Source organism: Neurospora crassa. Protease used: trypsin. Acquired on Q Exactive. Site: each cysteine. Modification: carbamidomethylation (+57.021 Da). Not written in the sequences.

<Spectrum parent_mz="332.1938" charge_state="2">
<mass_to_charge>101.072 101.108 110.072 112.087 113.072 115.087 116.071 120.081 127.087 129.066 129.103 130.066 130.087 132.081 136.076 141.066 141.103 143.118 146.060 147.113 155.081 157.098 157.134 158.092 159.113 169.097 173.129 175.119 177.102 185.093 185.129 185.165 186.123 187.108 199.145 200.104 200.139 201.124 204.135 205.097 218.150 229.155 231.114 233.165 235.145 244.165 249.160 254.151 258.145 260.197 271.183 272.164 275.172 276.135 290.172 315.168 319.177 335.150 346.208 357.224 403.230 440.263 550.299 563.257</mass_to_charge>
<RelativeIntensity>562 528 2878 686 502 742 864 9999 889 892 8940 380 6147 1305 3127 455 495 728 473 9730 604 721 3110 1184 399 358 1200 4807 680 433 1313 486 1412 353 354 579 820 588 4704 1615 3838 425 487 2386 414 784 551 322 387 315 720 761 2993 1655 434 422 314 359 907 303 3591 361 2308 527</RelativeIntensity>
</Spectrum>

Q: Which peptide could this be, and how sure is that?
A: IFGAAGK (high)

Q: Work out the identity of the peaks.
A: int GA-CO = 101.072 | imm. K = 101.108 | imm. F = 120.081 | int GA = 129.066 | y1-H2O = 129.103 | y1-NH3 = 130.087 | y1 = 147.113 | int FG-CO = 177.102 | y2-H2O = 186.123 | y2-NH3 = 187.108 | int GAA = 200.104 | y2 = 204.135 | int FG = 205.097 | a2 = 233.165 | y3-NH3 = 258.145 | y3 = 275.172 | int FGA = 276.135 | y4 = 346.208 | y5 = 403.230 | y6 = 550.299

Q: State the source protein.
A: WW domain-containing protein (NCU01645, Q1K4Z5), residues 162 to 168.